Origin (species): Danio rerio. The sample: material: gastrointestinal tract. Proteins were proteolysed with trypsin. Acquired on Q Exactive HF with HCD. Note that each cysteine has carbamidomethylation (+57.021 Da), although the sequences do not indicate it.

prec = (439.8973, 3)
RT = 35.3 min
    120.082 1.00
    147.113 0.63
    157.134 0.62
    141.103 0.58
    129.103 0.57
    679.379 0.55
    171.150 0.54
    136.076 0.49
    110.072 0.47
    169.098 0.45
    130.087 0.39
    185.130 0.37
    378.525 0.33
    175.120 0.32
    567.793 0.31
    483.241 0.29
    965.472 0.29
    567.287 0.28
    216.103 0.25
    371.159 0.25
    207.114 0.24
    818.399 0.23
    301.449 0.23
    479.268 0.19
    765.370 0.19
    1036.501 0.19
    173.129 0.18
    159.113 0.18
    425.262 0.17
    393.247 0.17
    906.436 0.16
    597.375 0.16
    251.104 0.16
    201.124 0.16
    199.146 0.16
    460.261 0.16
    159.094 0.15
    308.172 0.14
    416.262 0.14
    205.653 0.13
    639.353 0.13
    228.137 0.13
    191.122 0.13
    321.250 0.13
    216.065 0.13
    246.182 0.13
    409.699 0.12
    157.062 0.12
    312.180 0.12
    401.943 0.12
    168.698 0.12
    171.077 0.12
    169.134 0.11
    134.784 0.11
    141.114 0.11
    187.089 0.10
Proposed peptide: IAPAFCQHFVK
Probability correct: 99%
Molecular formula: C62H92N16O14S | Mass error: +0.1 ppm | Share of listed intensity explained: 44% | Bond coverage: 7 of 10 | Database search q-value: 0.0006 | Source protein: Carboxypeptidase O (cpo, B8JLQ9) | Observed mass: 1316.670 Da | Specificity: one end was not made by the enzyme
Annotated peaks: 147.113 = y1 +K, 246.182 = y2 +V, 393.247 = y3 +F, 818.399 = y6 +CQH, 409.699 = y6 2+, 965.472 = y7 +F, 483.241 = y7 2+, 1036.501 = y8 +A, 567.287 = y9 2+ +P, 378.525 = y9 3+, 185.130 = b2 +IA, 129.103 = y1-H2O, 130.087 = y1-NH3, 157.134 = a2, 110.072 = Imm-H, 120.082 = Imm-F, 567.793 = y9 2+ isotope